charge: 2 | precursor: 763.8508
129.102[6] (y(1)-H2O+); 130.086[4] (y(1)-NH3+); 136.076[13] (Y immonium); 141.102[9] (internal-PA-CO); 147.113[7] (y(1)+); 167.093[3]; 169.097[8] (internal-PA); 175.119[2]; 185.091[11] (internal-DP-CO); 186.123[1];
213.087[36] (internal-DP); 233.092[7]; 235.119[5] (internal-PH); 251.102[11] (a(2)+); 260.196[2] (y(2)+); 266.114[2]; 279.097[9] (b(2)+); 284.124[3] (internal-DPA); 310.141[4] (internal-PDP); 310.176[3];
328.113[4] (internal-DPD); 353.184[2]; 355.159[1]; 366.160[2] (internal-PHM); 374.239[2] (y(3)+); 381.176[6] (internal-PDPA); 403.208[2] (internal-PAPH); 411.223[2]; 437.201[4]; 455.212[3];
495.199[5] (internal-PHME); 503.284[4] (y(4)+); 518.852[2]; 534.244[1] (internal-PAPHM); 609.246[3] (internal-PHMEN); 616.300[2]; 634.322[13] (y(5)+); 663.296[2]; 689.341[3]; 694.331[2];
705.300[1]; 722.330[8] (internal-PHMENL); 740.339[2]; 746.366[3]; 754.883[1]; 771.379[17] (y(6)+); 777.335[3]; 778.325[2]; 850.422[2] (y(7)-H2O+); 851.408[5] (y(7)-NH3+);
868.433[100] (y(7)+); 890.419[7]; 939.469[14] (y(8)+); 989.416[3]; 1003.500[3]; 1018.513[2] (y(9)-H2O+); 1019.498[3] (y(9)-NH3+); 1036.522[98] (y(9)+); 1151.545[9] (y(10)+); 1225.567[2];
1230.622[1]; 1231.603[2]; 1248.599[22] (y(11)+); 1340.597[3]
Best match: YDPDPAPHMENLK
Confidence in the match: 99%
Molecular formula: C67H99N17O22S
Precursor error: -0.1 ppm
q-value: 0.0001

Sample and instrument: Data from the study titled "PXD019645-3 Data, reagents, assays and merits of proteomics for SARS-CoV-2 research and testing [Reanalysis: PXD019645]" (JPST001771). The proteins had been digested by trypsin. Instrument = Orbitrap Fusion Lumos.